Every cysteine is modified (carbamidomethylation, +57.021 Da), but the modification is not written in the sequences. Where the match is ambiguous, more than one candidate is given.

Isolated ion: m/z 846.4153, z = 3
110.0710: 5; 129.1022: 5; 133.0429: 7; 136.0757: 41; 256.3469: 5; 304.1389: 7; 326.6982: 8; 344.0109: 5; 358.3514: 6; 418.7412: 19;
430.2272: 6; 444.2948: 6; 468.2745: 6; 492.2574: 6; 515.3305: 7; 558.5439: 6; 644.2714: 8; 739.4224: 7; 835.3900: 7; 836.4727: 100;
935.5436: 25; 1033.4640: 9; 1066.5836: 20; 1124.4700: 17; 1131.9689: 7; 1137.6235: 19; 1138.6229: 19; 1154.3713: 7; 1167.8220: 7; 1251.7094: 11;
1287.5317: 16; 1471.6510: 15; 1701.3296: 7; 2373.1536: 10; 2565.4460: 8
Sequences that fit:
1. KSVDNYQECYLAMVPSHAVVAR (0.99)
Modifications: only the fixed ones; Monoisotopic mass: 2536.2203 Da; Precursor error: +1.5 ppm; Precursor neutral mass: 2536.224 Da
Peak labels: 444.29: y4; 515.33: y5; 326.70: y6++; 739.42: y7; 836.47: y8; 418.74: y8++; 935.54: y9; 468.27: y9++; 1066.58: y10; 1137.62: y11; 430.23: b4; 835.39: b7; 1124.47: b9; 1287.53: b10; 644.27: b10++; 1471.65: b12; 492.26: int. PSHAV; 110.07: imm(H); 133.04: imm(C(cam)); 136.08: imm(Y); 1138.62: y11 M+1

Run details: Protease for the digest: trypsin. Instrument of acquisition: Q Exactive.